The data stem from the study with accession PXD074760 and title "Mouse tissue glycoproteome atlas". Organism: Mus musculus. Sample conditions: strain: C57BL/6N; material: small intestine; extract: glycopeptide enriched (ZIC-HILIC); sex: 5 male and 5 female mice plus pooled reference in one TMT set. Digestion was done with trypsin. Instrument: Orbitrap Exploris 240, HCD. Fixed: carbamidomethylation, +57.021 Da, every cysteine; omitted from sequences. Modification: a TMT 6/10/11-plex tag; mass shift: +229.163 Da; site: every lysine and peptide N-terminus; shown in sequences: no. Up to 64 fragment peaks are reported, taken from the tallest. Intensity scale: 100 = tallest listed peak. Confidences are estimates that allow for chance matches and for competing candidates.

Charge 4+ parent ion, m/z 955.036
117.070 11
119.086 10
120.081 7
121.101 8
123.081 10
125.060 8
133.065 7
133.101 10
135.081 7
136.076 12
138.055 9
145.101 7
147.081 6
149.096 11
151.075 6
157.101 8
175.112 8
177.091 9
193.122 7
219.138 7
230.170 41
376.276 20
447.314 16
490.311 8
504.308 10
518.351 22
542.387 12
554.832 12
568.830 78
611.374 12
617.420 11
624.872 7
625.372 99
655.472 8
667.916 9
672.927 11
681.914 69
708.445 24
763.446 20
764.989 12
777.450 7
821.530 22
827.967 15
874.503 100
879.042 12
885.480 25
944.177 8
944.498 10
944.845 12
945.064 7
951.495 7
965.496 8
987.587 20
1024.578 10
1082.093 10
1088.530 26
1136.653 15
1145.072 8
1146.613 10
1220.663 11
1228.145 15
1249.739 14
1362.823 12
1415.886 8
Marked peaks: [(376.28, "y1"), (447.31, "y2"), (518.35, "y3"), (617.42, "y4"), (777.45, "y5"), (874.50, "y6"), (987.59, "y7"), (672.93, "y8 2+"), (1415.89, "y9"), (708.45, "y9 2+"), (764.99, "y10 2+"), (879.04, "y12 2+"), (1024.58, "y14 2+"), (1082.09, "y15 2+"), (1146.61, "y16 2+"), (1228.15, "y17 2+"), (821.53, "b3"), (504.31, "b4 2+"), (1136.65, "b5"), (568.83, "b5 2+"), (1249.74, "b6"), (625.37, "b6 2+"), (1362.82, "b7"), (681.91, "b7 2+"), (763.45, "b8 2+"), (827.97, "b9 2+"), (885.48, "b10 2+"), (965.50, "b11 2+"), (1088.53, "b13 2+"), (1145.07, "b14 2+"), (944.18, "b17 3+"), (542.39, "internal IAK"), (655.47, "internal LIAK"), (136.08, "imm Y"), (230.17, "whole tag")]
Sequence: AKYWELIYEDCMDLIAKLPCVAAK (99%)
Modifications: only the fixed ones; Chemical formula: C164[13C]16H286N34[15N]4O45S3; Monoisotopic mass: 3816.0840 Da; Intensity explained: 76%; Protein: Citrate synthase, mitochondrial (Cs, Q9CZU6); Position in protein: 192-215